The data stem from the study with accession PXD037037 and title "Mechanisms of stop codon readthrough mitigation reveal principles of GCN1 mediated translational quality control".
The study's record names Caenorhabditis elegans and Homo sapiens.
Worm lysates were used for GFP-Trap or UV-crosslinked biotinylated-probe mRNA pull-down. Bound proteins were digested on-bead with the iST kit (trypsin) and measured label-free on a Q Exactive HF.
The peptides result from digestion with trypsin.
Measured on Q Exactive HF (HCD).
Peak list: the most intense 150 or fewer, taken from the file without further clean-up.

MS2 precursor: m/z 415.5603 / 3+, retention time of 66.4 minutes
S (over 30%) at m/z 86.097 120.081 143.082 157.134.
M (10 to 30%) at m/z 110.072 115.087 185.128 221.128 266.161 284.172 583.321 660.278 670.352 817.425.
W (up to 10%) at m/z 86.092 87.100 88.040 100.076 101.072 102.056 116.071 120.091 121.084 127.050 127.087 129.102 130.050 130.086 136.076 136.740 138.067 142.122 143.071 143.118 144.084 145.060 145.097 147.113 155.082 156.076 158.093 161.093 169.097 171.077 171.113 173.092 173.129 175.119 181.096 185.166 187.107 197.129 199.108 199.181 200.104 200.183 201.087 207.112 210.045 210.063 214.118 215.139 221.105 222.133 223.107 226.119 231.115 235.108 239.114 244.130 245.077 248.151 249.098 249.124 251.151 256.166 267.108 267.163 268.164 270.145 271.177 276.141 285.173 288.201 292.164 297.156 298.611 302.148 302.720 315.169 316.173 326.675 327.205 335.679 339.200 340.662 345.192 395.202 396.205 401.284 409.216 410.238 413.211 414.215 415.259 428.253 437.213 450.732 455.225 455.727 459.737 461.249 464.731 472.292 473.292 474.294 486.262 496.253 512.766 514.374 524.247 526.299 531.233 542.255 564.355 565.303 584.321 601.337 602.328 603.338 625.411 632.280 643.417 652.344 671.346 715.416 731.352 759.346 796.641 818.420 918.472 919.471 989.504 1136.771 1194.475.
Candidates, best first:
  LAAATFSGIEHK (0.99)
Elemental formula: C56H89N15O17
Theoretical neutral mass: 1243.6561 Da
Precursor error: +2.4 ppm
Share of listed intensity explained: 75%
Bond coverage: 10 of 11
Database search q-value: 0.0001
From protein: Probable calcium-binding mitochondrial carrier K02F3.2 (K02F3.2, Q21153)
Protein positions: 693-704
Order not fixed by the main ion series: L1-A2
What each peak is: 147.113 (y1 +K) | 284.172 (y2 +H) | 413.211 (y3 +E) | 207.112 (y3 2+) | 526.299 (y4 +I) | 583.321 (y5 +G) | 292.164 (y5 2+) | 670.352 (y6 +S) | 335.679 (y6 2+) | 817.425 (y7 +F) | 409.216 (y7 2+) | 918.472 (y8 +T) | 459.737 (y8 2+) | 989.504 (y9 +A) | 185.128 (b2 +LA) | 256.166 (b3 +A) | 327.205 (b4 +A) | 428.253 (b5 +T) | 129.102 (y1-H2O) | 130.086 (y1-NH3) | 266.161 (y2-H2O) | 395.202 (y3-H2O) | 565.303 (y5-H2O) | 652.344 (y6-H2O) | 326.675 (y6-H2O 2+) | 450.732 (y8-H2O 2+) | 410.238 (b5-H2O) | 157.134 (a2) | 115.087 (int AA-CO) | 127.050 (int SG-H2O) | 143.082 (int AA) | 143.118 (int GI-CO) | 145.060 (int SG) | 145.097 (int AT-CO) | 155.082 (int AT-H2O) | 171.113 (int GI) | 173.092 (int AT) | 214.118 (int AAA) | 221.128 (int TF-CO) | 226.119 (int AAT-H2O) | 231.115 (int TF-H2O) | 235.108 (int FS) | 239.114 (int EH-CO) | 244.130 (int AAT) | 249.098 (int EH-H2O) | 249.124 (int TF) | 267.108 (int EH) | 315.169 (int AAAT) | 437.213 (int GIEH) | 86.097 (immonium L/I) | 102.056 (immonium E) | 110.072 (immonium H) | 120.081 (immonium F) | 87.100 (immonium L/I iso1) | 121.084 (immonium F iso1) | 144.084 (int AA iso1) | 222.133 (int TF-CO iso1) | 267.163 (y2-H2O iso1) | 285.173 (y2 iso1) | 396.205 (y3-H2O iso1) | 414.215 (y3 iso1) | 584.321 (y5 iso1) | 919.471 (y8 iso1)